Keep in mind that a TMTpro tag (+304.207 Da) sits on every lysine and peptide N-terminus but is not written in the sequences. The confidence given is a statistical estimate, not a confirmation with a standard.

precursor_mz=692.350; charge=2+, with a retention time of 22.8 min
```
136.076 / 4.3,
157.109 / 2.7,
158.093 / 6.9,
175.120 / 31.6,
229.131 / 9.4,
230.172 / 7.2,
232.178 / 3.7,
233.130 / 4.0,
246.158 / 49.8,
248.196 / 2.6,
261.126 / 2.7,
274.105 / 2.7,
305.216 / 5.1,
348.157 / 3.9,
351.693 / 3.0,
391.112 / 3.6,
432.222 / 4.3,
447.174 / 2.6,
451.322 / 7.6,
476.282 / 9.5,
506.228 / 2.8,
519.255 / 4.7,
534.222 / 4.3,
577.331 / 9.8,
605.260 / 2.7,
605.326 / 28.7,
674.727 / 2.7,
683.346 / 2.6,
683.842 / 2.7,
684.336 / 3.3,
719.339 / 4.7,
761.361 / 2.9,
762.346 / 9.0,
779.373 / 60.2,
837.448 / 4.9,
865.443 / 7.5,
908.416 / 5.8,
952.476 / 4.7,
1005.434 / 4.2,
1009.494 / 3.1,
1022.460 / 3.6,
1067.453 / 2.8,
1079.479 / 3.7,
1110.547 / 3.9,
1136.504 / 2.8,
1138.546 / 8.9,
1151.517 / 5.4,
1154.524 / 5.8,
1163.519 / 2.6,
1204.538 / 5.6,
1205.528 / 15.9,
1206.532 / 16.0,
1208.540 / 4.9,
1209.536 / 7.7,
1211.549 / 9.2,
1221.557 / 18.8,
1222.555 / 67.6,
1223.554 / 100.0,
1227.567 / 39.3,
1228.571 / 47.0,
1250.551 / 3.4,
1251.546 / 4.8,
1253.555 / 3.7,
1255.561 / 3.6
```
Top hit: GNEPYSGEAR (firm)
Modifications: only the fixed ones; Elemental formula: C52[13C]7H91N15[15N]2O21; Explained intensity: 42%; Backbone bonds with an ion: 8 of 9; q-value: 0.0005; Source protein: Rho GTPase-activating protein 23 (Arhgap23, Q69ZH9); Taxon: Mus musculus; Residues the ladder does not order: P4-Y5
Peak assignments: 175.120 y1 | 246.158 y2 | 432.222 y4 | 519.255 y5 | 779.373 y7 | 908.416 y8 | 1022.460 y9 | 476.282 b2 | 605.326 b3 | 865.443 b5 | 952.476 b6 | 1009.494 b7 | 1138.546 b8 | 157.109 y1-H2O | 158.093 y1-NH3 | 229.131 y2-NH3 | 761.361 y7-H2O | 762.346 y7-NH3 | 1005.434 y9-NH3 | 577.331 a3 | 837.448 a5 | 1110.547 a8 | 683.346 p-H2O++ | 683.842 p-NH3++ | 274.105 internal-SGE | 348.157 internal-PYS | 534.222 internal-PYSGE | 605.260 internal-PYSGEA | 136.076 imm(Y) | 305.216 intact tag

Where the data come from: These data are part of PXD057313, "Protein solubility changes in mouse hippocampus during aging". Biological source: Mus musculus. Cleavage enzyme: trypsin. Note that the data were acquired on Orbitrap Exploris 480 with HCD fragmentation.